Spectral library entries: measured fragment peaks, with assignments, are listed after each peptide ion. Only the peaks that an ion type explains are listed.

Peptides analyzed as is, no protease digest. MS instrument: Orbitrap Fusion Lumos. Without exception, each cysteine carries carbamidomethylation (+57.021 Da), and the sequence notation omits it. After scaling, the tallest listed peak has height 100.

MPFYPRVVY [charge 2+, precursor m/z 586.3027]
104.0530 8 Imm-M
120.0810 4 Imm-F
136.0760 9 Imm-Y
182.0810 9 y1
201.1050 5 a2
217.1330 9 int. PF-CO
229.1000 3 b2
245.1280 10 int. PF
376.1680 9 b3
408.1910 5 int. PFY
511.2360 2 a4
539.2290 2 b4
616.3430 1 y5-NH3
633.3700 43 y5
661.3460 1 int. PFYPR
760.4120 3 int. PFYPRV
796.4330 44 y6
891.4520 2 b7
943.5010 68 y7
962.5280 2 a8
990.5180 4 b8
1040.5540 100 y8
1171.5940 7 p
Probability: 99%

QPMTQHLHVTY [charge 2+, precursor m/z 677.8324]
110.0710 13 Imm-H
136.0750 2 Imm-Y
182.0810 5 y1
201.1230 7 int. VT
208.1080 4 b2-H2O
209.0910 5 b2-NH3
209.1390 3 int. HV-CO
237.1340 5 int. HV
251.1490 2 int. HL
283.1280 14 y2
340.1310 6 b3-NH3
478.2290 27 b8-H2O++
519.2550 9 y4
527.7650 8 b9-H2O++
565.2790 2 y9++
578.2880 3 b10-H2O++
632.3400 2 y5
668.8240 14 p-H2O++
705.3110 4 b6-H2O
706.3010 10 b6-NH3
769.3950 5 y6
818.3950 15 b7-H2O
819.3880 21 b7-NH3
955.4510 4 b8-H2O
956.4390 100 b8-NH3
998.4990 3 y8
1055.5170 31 b9-NH3
1129.5389 3 y9
1156.5640 22 b10-NH3
1226.6030 5 y10
Probability: 99%